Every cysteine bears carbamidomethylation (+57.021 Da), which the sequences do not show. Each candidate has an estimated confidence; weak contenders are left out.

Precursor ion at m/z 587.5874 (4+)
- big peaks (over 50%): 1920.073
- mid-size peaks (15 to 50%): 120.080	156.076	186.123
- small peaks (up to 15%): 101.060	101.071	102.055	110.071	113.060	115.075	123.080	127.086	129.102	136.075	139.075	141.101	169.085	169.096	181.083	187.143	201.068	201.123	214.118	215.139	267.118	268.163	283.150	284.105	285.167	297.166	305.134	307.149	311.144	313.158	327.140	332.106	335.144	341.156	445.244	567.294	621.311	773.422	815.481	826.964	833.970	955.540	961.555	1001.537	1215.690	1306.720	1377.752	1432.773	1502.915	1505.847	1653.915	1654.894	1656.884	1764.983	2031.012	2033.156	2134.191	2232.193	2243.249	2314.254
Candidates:
#1 NVTLPAVFKAPIRPDIVNFVH, probability 90%
Mods: none
Formula: C111H175N29O27
Cleavages seen: 8 of 20
Neutral mass: 2346.320 Da
Annotation: 1920.073 y17; 186.123 a2; 156.076 y1; 120.080 F immonium; 2134.191 y19; 2033.156 y18; 187.143 internal TL-CO; 214.118 b2; 1377.752 y12; 169.096 internal PA; 1505.847 y13; 110.071 H immonium; 215.139 internal TL; 141.101 internal PA-CO; 1306.720 y11; 826.964 y14++; 201.123 internal VT; 268.163 internal PAV

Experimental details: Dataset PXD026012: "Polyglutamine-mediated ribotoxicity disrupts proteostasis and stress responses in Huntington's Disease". The study's record names Homo sapiens and Mus musculus. Sample conditions: method: HCD, Orbitrap MS/MS peak list (MaxQuant). Enzyme used for proteolysis: trypsin. Where isotope peaks gave a fragment's charge, it was converted to its singly charged m/z.